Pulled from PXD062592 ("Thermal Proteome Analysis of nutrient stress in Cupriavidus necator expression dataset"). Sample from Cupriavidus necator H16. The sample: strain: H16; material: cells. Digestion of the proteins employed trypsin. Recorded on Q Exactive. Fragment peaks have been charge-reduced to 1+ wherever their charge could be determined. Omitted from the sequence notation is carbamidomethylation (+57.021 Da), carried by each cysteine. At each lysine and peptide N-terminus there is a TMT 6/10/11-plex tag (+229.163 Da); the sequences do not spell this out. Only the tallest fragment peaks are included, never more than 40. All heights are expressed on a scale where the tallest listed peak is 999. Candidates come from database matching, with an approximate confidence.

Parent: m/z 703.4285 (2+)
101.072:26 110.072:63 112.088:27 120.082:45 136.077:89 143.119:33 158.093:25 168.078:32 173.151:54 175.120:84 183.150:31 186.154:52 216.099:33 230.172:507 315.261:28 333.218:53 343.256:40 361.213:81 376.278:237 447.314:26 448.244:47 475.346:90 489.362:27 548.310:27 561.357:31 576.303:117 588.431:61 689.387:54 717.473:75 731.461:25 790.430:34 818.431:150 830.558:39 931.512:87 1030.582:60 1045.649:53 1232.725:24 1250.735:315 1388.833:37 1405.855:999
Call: MSQIEIVK, high, 99%
Precursor mass error: +0.6 ppm
Intensity explained: 70%
Bonds covered: 7 of 7
Protein match: Nuclear transport factor 2 family protein (H16_B1338, Q0K1J6)
Residues: 1-8
Protein's organism: Cupriavidus necator
Measured neutral mass: 1404.842 Da
Labelled peaks: y1 376.278, y2 475.346, y3 588.431, y4 717.473, y5 830.558, y7 1045.649, b1 361.213, b2 448.244, b3 576.303, b4 689.387, b5 818.431, b6 931.512, b7 1030.582, a1 333.218, a3 548.310, p 1405.855, imm Q 101.072, whole tag 230.172